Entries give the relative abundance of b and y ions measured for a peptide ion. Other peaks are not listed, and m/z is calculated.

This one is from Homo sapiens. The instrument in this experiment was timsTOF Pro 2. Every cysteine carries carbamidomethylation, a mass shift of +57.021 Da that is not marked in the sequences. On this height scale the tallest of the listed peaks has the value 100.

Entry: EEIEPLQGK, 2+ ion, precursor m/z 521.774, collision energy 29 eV
259.092   44 b2; 332.193   11 y3; 445.277   53 y4
501.219   21 b4; 542.330   100 y5; 671.372   31 y6
784.456   31 y7; 913.499   22 y8

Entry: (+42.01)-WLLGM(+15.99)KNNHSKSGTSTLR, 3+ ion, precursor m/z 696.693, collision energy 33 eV
229.097   21 b1; 342.181   13 b2; 508.255   15 b8(2+)
620.301   38 b10(2+); 651.331   4 y12(2+); 715.379   20 y13(2+)
756.375   27 b13(2+); 787.417   19 b6; 817.407   37 y15(2+)
873.949   100 y16(2+); 900.939   14 b16(2+); 930.491   44 y17(2+)
957.481   21 b17(2+)

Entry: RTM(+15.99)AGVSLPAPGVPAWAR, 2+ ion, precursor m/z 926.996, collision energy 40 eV
246.156   47 y2; 432.235   34 y3; 503.272   100 y4
632.318   29 b6; 719.350   60 b7; 756.415   49 y7
832.435   47 b8; 929.487   41 b9; 1097.577   61 b11